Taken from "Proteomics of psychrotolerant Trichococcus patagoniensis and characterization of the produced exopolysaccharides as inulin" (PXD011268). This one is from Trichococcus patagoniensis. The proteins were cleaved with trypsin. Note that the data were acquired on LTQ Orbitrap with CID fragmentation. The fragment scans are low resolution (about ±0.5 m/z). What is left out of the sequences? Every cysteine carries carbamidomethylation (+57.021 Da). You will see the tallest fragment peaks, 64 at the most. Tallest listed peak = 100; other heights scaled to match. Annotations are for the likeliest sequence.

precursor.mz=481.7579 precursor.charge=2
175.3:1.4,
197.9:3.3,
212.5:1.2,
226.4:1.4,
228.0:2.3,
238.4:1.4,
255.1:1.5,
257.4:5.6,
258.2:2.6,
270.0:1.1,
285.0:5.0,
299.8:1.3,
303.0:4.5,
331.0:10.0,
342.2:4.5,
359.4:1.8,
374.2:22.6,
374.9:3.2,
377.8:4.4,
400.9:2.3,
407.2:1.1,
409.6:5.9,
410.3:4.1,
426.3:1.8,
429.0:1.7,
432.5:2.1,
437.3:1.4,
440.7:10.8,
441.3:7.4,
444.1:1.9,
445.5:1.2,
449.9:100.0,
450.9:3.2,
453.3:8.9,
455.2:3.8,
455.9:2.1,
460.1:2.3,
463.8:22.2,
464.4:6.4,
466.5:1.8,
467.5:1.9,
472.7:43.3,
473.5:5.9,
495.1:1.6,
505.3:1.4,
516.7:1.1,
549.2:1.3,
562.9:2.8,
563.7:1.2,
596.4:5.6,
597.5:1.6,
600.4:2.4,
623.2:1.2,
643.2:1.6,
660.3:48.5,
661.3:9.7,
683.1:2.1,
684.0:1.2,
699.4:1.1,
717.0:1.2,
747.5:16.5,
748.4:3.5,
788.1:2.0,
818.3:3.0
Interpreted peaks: [(449.9, "y_3"), (660.3, "y_5"), (331.0, "y_5++"), (747.5, "y_6"), (374.2, "y_6++"), (818.3, "y_7"), (409.6, "y_7++"), (453.3, "y_8++"), (197.9, "b_3-H2O"), (472.7, "prec-H2O++"), (450.9, "y_3 iso1"), (661.3, "y_5 iso1"), (748.4, "y_6 iso1")]
Hits:
1. GSASPIM(+15.99)KR, 99%
PTMs: oxidation on M7 | Calculated mass: 961.5015 Da | Error: -0.3 ppm | Share of listed intensity explained: 64% | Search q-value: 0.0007 | Protein match: Large ribosomal subunit protein uL22 (rplV, A0A2T5IP96) | Residues: 96-104 | Order not fixed by the main ion series: P5-I6, M7-R9